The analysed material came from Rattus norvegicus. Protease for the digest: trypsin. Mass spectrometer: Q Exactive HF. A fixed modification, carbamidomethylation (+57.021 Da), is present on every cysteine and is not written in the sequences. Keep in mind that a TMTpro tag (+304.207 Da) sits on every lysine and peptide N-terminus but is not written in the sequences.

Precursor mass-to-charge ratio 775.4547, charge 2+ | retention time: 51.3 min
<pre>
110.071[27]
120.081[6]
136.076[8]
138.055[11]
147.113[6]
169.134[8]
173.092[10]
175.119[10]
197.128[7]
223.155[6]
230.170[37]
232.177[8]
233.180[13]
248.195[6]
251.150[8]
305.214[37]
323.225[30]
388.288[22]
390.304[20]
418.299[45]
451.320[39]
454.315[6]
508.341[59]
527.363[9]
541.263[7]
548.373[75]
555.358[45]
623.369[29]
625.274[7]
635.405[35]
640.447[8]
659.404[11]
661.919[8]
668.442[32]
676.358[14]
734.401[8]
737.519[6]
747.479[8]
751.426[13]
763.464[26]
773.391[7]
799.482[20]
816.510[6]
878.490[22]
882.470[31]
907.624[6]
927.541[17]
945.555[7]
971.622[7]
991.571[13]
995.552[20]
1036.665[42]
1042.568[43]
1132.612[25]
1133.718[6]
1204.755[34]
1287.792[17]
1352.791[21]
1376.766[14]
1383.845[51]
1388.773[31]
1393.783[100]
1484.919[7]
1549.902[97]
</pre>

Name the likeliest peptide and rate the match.
IHLMQN[Deamidated]GK (confidence 99%)

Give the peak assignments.
110.071	imm H
305.214	cleaved tag
390.304	a1
418.299	b1
451.320	y1
508.341	y2
527.363	a2
555.358	b2
623.369	y3
640.447	a3
668.442	b3
734.401	y4-NH3
751.426	y4
799.482	b4
882.470	y5
927.541	b5
995.552	y6
1042.568	b6
1132.612	y7
1549.902	precursor